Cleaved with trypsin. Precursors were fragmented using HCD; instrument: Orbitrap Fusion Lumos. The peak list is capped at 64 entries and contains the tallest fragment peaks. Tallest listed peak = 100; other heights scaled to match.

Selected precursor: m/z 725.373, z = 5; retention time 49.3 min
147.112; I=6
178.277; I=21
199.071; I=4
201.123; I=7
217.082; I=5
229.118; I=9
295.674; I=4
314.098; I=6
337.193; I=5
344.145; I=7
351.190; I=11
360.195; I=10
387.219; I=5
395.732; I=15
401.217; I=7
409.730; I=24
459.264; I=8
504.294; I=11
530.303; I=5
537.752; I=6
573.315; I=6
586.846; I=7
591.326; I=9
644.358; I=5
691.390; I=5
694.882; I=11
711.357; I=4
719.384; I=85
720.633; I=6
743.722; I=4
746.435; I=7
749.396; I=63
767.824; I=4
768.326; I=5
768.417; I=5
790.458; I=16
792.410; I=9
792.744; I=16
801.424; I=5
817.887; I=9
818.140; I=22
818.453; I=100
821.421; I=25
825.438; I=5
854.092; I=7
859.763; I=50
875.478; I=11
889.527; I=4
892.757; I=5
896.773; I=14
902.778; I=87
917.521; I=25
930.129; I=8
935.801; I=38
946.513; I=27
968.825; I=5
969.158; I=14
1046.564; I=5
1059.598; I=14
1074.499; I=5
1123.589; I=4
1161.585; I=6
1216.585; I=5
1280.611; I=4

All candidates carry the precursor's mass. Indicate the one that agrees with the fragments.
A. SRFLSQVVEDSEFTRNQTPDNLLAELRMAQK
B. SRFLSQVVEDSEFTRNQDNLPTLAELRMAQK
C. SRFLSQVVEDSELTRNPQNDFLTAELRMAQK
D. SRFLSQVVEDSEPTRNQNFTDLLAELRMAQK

Option: D; peptide: SRFLSQVVEDSEPTRNQNFTDLLAELRMAQK.

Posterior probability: 99%
Annotation:
147.11 → y1
199.07 → int(SE-H2O)
201.12 → int(LS)
217.08 → int(SE)
229.12 → int(VE)
344.15 → int(VED)
351.19 → b6-H2O 2+
360.20 → b6 2+
401.22 → b7-NH3 2+
409.73 → b7 2+
459.26 → b8 2+
504.29 → b4
530.30 → y9 2+
573.32 → b5-H2O
586.85 → y10 2+
591.33 → b5
644.36 → y11 2+
691.39 → a6
694.88 → y12 2+
711.36 → int(PTRNQN)
719.38 → b6
746.44 → y6
749.40 → y19 3+
768.42 → y13 2+
790.46 → a7
792.41 → y20 3+
792.74 → y20 3+ 13C
801.42 → b7-NH3
818.45 → b7
821.42 → y21 3+
825.44 → y14 2+
859.76 → y22 3+
875.48 → y7
889.53 → a8
902.78 → y23 3+
917.52 → b8
935.80 → y24 3+
946.51 → y8
968.83 → y25 3+
969.16 → y25 3+ 13C
1046.56 → b9
1059.60 → y9
1123.59 → y19 2+
1161.59 → b10